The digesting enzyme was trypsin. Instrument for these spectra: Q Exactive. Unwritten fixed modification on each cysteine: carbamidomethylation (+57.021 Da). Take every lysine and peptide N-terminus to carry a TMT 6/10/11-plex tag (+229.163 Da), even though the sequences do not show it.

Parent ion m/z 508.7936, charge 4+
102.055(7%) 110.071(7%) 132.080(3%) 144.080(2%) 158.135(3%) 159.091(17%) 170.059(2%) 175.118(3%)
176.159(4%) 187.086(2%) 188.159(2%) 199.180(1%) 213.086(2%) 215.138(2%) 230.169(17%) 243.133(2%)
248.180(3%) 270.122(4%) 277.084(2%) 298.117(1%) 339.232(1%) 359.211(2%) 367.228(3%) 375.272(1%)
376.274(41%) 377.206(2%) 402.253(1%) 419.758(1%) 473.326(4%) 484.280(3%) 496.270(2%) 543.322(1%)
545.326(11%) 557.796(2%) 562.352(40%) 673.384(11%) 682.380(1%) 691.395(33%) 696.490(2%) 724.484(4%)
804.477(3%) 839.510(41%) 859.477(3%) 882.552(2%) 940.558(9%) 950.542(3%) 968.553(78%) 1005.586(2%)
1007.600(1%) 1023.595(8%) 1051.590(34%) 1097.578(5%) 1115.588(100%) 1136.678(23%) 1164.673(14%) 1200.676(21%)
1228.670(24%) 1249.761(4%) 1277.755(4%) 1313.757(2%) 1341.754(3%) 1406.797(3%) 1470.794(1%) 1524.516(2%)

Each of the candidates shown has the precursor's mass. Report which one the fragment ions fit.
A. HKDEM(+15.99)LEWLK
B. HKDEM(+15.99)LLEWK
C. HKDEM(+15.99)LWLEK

B = HKDEM(+15.99)LLEWK. Tally of matched b and y ions: 8 for A, 12 for B and 8 for C.

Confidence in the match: firm
Assignments:
1115.588 → b5
968.553 → b4
839.510 → b3
376.274 → y1
562.352 → y2
1051.590 → b5-CH4SO
691.395 → y3
1228.670 → b6
1200.676 → a6
230.169 → cleaved tag
159.091 → imm W
1164.673 → b6-CH4SO
673.384 → y3-H2O
545.326 → y2-NH3
940.558 → a4
110.071 → imm H
102.055 → imm E
1097.578 → b5-H2O
724.484 → b2
1277.755 → b7-CH4SO
367.228 → b1
1341.754 → b7
804.477 → y4
1406.797 → b8-CH4SO
950.542 → b4-H2O
696.490 → a2
1313.757 → a7
215.138 → internal LE-CO
277.084 → internal EM(+15.99)
243.133 → internal LE
1470.794 → b8
339.232 → a1